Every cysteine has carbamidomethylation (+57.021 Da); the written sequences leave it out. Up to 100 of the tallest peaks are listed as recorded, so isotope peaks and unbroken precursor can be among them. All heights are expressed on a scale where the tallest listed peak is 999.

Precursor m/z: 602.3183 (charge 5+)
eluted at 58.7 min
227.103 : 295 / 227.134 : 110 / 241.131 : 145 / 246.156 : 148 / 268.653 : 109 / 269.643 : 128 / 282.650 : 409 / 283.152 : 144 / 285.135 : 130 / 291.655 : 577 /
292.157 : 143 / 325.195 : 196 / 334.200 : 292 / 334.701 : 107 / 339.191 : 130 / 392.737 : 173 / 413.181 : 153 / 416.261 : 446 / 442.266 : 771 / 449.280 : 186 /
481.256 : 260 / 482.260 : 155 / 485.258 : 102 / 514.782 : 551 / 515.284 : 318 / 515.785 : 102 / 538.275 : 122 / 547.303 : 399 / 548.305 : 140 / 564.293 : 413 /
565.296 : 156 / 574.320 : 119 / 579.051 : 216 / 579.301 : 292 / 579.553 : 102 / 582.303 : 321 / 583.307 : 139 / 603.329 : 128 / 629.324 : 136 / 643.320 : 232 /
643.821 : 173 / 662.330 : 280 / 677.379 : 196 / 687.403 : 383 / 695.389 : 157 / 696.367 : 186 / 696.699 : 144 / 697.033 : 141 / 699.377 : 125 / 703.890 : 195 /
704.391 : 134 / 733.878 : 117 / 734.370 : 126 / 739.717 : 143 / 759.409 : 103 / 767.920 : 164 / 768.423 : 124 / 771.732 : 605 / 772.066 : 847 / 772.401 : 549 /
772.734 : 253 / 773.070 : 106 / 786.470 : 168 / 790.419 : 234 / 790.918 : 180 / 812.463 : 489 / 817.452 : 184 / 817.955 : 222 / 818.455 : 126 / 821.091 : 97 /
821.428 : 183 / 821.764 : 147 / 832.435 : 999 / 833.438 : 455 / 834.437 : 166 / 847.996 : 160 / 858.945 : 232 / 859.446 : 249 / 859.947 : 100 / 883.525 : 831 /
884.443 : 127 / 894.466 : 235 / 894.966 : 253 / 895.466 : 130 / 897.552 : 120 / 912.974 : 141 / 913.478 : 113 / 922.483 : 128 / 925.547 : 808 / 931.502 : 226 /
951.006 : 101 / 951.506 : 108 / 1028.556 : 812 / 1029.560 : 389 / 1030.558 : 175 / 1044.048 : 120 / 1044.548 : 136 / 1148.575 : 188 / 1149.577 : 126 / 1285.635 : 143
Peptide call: PVFHTLPEWLAHLETAHPVGIDMGLAR
Confidence in the match: 99%
Next best: none
PTMs: none; Monoisotopic mass: 3006.5538 Da; Backbone bonds with an ion: 16 of 26; Protein: Dihydrofolate synthase/folylpolyglutamate synthase (folC, Q0K8H9); Protein positions: 2-28; Organism: Cupriavidus necator
Ion assignments:
227.103,PE internal
241.131,b4²⁺
246.156,y2
282.650,b5-H2O²⁺
283.152,b5-H2O²⁺ isotope
285.135,FH internal
291.655,b5²⁺
292.157,b5²⁺ isotope
339.191,b6-H2O²⁺
413.181,PEW internal
416.261,y4
481.256,b4
482.260,PVGID internal
514.782,y10²⁺
515.284,y10²⁺ isotope
515.785,y10²⁺ 2nd isotope
547.303,y5
548.305,y5 isotope
564.293,b5-H2O
565.296,b5-H2O isotope
582.303,b5
583.307,b5 isotope
662.330,y6
677.379,b6-H2O
695.389,b6
696.367,y19³⁺
696.699,y19³⁺ isotope
697.033,y19³⁺ 2nd isotope
733.878,y14²⁺
771.732,y21³⁺
772.066,y21³⁺ isotope
772.401,y21³⁺ 2nd isotope
772.734,y21³⁺ 3rd isotope
790.419,y15²⁺
790.918,y15²⁺ isotope
821.091,b22³⁺
821.428,b22³⁺ isotope
821.764,b22³⁺ 2nd isotope
832.435,y8
833.438,y8 isotope
834.437,y8 2nd isotope
858.945,y16²⁺
859.446,y16²⁺ isotope
859.947,y16²⁺ 2nd isotope
894.466,y17²⁺
894.966,y17²⁺ isotope
895.466,y17²⁺ 2nd isotope
912.974,b16-H2O²⁺
913.478,b16-H2O²⁺ isotope
931.502,y9
951.006,y18²⁺
951.506,y18²⁺ isotope
1028.556,y10
1029.560,y10 isotope
1030.558,y10 2nd isotope
1044.048,y19²⁺
1044.548,y19²⁺ isotope

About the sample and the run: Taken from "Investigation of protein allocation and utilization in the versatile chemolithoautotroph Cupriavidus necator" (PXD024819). Species sampled: Cupriavidus necator H16. Proteolysis: trypsin. Fragmentation was carried out by HCD, with Q Exactive HF as the instrument.